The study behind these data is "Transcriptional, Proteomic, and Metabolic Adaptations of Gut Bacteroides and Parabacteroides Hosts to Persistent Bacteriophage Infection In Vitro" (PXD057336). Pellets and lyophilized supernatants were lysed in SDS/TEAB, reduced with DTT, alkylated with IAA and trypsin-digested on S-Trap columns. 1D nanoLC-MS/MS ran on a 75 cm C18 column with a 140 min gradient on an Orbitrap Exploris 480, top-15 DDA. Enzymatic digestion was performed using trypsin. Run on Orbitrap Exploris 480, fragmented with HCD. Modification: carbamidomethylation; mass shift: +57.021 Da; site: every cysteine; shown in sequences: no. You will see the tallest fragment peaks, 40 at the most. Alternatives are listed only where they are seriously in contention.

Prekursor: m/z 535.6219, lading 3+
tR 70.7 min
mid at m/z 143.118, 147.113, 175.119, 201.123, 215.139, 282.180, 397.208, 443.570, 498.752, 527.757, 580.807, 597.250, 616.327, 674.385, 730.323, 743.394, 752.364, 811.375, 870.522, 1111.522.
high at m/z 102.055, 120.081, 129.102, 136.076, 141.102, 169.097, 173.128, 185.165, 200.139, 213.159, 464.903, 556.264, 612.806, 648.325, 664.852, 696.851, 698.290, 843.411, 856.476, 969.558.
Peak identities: [(185.165, "a2"), (464.903, "y13³⁺"), (696.851, "y13²⁺"), (612.806, "y11²⁺"), (648.325, "y12²⁺"), (556.264, "y10²⁺"), (213.159, "b2"), (664.852, "y13-CH4SO²⁺"), (698.290, "y6"), (397.208, "int PALN(deam)"), (175.119, "y1"), (811.375, "y7"), (498.752, "y9²⁺"), (1111.522, "y10"), (597.250, "y5"), (580.807, "y11-CH4SO²⁺"), (282.180, "int IPA"), (616.327, "y12-CH4SO²⁺")]
Putative IDs:
1. VIPALN(deam)GKLTGMSM(ox)R - weak, 50%
2. VIPALN(deam)GKLTGM(ox)SMR - weak, 50%